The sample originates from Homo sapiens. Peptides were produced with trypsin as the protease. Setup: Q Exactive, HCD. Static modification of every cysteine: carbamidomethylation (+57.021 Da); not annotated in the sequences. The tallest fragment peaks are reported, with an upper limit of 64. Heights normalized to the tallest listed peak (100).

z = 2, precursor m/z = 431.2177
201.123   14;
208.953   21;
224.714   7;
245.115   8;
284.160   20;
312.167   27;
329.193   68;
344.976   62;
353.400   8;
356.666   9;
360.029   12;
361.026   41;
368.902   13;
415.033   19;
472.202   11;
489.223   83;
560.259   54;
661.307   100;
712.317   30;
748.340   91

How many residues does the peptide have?
The peptide has 8 residues.

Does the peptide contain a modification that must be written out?
Nope.

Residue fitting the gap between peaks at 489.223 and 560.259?
The peaks are 71.036 apart, matching alanine (A) with residue mass 71.037.

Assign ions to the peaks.
y3 at 329.193, y4 at 489.223, y4²⁺ at 245.115, y5 at 560.259, y6 at 661.307, y7 at 748.340, b2 at 201.123, y3-NH3 at 312.167, b3-H2O at 284.160

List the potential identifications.
LSTACPGR
Match probability: 0.99
Alternatives: n/a

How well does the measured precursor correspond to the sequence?
+4.0 ppm, based on a calculated m/z of 431.2160.